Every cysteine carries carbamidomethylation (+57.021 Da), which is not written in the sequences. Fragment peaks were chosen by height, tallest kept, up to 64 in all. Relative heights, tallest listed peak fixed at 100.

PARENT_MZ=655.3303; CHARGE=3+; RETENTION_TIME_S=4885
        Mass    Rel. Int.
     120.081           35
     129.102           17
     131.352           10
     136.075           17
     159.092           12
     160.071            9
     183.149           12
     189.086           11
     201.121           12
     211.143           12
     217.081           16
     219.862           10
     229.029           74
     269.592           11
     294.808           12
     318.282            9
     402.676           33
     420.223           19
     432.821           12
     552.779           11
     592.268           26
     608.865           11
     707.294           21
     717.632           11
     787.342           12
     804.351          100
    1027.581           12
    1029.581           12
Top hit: SEPLKPFFTLPDGDSASR (good)
Elemental formula: C88H134N22O29
Backbone bonds with an ion: 5 of 17
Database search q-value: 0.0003
Protein's organism: Homo sapiens
Residues the ladder does not order: S1-E2, P3-L10, G13-D14, S15-R18
Fragment annotation:
imm. F 120.081
internal PL-CO 183.149
a(2)+ 189.086
internal PL 211.143
b(2)+ 217.081
y(8)++ 402.676
y(4)+ 420.223
y(6)+ 592.268
y(7)+ 707.294
y(8)+ 804.351

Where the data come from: Sample species: Homo sapiens. Recorded for this sample: material: frontal cortex; clinical group: Alzheimer's disease. The protein sample was treated with trypsin for digestion. For these measurements the instrument was Orbitrap Eclipse and fragmentation was done by HCD.